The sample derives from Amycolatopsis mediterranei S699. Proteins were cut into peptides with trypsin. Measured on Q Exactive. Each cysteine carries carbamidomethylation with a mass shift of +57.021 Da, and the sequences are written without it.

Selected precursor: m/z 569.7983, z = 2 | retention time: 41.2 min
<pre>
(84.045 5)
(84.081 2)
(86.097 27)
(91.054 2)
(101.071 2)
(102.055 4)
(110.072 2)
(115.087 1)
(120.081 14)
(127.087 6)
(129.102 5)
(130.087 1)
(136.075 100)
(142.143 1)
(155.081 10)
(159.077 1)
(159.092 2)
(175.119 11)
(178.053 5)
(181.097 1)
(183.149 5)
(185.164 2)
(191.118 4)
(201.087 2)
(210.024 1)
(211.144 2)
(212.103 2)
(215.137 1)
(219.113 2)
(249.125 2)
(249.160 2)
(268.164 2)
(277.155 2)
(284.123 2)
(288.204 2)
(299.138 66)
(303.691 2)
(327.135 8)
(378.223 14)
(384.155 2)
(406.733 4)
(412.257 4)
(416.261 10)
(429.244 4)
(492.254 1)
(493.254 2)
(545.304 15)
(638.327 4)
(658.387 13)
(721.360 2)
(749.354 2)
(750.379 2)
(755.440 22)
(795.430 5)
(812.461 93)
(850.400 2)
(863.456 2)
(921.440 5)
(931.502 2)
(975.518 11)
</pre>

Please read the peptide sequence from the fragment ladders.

Precursor m/z 569.7983 at 2+ works out to 1137.582 Da neutral mass.

Start at 19.018 (water plus a proton) and follow the y series from the C-terminus:
y1 175.119: +156.101 = R
y2 288.204: +113.085 = L/I
y3 416.261: +128.057 = Q
y4 545.304: +129.043 = E
y5 658.387: +113.083 = L/I
y6 755.440: +97.053 = P
y7 812.461: +57.021 = G
y8 975.518: +163.057 = Y
MH+ exceeds the last y ion by 163.07, corresponding to Y

b-ion series, N-terminus onward, starting at 1.007 (a proton):
b2 327.135: +326.128 = tentatively Y + Y
b3 384.155: +57.020 = G

Spectrum assigned to YYGPLEQLR (calc. 1137.582 Da). Caveat: nothing in these steps tells L from I.

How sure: 99%
Peak annotations:
84.045 imm. E-H2O
86.097 imm. L/I
101.071 imm. Q
102.055 imm. E
127.087 int(GP-CO)
136.075 imm. Y
155.081 int(GP)
175.119 y1
183.149 int(PL-CO)
211.144 int(PL)
268.164 int(GPL)
288.204 y2
299.138 a2
327.135 b2
378.223 y6^2
384.155 b3
406.733 y7^2
416.261 y3
545.304 y4
658.387 y5
755.440 y6
795.430 y7-NH3
812.461 y7
975.518 y8